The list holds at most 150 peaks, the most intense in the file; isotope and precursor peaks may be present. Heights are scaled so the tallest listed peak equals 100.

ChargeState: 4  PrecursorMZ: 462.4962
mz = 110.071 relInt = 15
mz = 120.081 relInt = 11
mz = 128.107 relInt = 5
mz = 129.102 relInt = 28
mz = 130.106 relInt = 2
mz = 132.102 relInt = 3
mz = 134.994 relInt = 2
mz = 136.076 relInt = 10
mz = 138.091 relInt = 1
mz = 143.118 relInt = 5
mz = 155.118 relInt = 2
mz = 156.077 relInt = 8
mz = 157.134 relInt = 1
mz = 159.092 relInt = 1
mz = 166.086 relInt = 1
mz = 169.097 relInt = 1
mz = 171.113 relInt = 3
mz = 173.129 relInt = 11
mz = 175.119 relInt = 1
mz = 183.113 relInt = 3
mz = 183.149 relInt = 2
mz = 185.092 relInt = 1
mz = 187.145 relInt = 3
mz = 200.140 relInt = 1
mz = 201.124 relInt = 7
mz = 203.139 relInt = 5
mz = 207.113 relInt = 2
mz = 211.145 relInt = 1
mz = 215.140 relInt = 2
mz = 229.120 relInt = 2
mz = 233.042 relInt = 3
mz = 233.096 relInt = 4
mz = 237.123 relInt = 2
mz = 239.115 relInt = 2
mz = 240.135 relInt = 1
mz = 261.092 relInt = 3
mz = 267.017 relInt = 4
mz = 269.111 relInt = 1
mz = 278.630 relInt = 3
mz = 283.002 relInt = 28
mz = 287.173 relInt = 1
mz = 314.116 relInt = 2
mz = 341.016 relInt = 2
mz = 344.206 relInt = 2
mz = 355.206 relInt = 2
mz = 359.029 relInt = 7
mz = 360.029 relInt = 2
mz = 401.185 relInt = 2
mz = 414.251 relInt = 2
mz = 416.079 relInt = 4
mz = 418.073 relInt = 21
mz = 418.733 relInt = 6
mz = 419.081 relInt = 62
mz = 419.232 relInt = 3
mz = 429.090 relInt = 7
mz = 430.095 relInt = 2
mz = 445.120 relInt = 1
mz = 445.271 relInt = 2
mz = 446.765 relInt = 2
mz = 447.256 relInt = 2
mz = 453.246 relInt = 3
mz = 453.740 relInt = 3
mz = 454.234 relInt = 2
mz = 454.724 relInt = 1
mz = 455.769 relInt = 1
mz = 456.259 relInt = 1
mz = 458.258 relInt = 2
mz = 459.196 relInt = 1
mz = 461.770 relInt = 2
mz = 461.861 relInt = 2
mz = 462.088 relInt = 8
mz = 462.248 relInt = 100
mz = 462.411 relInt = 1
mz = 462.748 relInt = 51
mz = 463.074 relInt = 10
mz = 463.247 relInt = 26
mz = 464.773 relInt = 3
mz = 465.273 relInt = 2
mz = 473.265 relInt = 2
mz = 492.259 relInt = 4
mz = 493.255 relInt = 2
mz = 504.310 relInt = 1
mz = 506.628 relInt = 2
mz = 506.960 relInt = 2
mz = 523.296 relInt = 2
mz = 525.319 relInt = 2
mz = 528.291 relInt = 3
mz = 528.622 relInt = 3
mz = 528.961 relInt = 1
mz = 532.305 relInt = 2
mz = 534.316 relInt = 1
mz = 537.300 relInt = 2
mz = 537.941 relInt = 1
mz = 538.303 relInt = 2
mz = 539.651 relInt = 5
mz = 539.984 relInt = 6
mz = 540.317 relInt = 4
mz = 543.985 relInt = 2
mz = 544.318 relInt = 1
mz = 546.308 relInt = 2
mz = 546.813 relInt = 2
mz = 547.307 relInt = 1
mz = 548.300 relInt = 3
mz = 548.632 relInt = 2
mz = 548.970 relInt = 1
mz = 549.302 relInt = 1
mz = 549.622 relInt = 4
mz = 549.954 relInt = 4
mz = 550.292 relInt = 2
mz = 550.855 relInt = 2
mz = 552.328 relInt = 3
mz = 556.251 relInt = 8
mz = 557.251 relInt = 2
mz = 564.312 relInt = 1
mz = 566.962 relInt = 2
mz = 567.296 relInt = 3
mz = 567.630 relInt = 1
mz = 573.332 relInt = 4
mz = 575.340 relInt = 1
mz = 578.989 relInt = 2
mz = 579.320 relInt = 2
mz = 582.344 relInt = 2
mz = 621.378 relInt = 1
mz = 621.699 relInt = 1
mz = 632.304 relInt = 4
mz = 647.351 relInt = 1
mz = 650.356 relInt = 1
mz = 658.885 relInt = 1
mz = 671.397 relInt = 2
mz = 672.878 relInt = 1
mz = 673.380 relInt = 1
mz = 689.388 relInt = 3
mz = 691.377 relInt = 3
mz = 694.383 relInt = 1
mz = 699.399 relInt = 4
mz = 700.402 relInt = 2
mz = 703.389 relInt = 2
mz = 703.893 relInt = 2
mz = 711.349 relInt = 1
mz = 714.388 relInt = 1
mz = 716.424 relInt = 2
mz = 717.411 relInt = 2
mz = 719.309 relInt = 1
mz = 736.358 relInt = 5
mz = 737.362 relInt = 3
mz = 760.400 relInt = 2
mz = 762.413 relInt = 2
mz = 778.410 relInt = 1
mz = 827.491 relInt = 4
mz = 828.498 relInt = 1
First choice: VTPARVQFKTYPGVM[Oxidation]H
Probability correct: 0.90
Modified residues: oxidation on M15
Chemical formula: C84H131N23O22S
Bonds covered: 6 of 15
Organism: Homo sapiens
Measured neutral mass: 1845.956 Da
Peaks accounted for:
- 156.077: y1
- 459.196: y4
- 556.251: y5
- 278.630: y5^2
- 719.309: y6
- 549.622: y14^3
- 201.124: b2
- 525.319: b5
- 239.115: y2-CH4SO
- 492.259: y5-CH4SO
- 183.113: b2-H2O
- 714.388: b13-H2O^2
- 173.129: a2
- 110.071: immonium H
- 120.081: immonium F
- 136.076: immonium Y
- 549.954: y14^3 isotope
- 550.292: y14^3 2nd isotope
- 557.251: y5 isotope

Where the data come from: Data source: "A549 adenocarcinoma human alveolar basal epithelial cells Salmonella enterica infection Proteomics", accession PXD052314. The study's record names Escherichia coli and Homo sapiens. Conditions of this sample: strain: A549; material: cells. The peptides under study were measured in the absence of a protease digestion step. Mass spectrometer: Orbitrap Exploris 480. Fragmentation method: HCD.